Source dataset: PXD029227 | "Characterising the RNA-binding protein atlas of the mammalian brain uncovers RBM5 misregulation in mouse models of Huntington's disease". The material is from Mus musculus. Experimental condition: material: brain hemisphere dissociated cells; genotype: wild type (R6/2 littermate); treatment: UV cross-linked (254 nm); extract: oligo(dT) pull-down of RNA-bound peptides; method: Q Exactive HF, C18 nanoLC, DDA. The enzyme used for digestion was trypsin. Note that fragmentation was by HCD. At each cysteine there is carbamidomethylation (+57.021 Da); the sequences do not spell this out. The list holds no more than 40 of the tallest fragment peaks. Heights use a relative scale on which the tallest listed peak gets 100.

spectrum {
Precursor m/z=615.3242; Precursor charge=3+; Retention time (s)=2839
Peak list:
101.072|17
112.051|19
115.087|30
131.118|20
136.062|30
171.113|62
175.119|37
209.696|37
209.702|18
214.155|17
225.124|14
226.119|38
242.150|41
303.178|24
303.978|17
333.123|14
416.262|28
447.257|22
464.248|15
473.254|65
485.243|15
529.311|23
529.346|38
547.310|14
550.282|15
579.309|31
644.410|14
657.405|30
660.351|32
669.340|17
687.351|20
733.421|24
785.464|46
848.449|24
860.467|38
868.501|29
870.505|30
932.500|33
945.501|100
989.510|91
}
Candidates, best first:
  QLIM[Oxidation]ANPQM[Oxidation]QQLIQR 0.99
Modifications: oxidation on M4 and oxidation on M9
Calculated monoisotopic mass: 1842.9444 Da
Share of listed intensity explained: 38%
Bond coverage: 9 of 14
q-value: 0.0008
Measured neutral mass: 1842.951 Da
Order taken from the database: Q1-L2, I3-N6, P7-Q8
Fragment ions: a1 = 101.07, y1 = 175.12, a2 = 214.16, b2-NH3 = 225.12, b2 = 242.15, y2 = 303.18, M[Oxidation]AN internal = 333.12, y3 = 416.26, b4-NH3 = 485.24, y4 = 529.35, y9-CH4SO(2+) = 547.31, y9(2+) = 579.31, y5 = 657.41, b6-H2O = 669.34, b6 = 687.35, y6 = 785.46, y7-CH4SO = 868.50, y7 = 932.50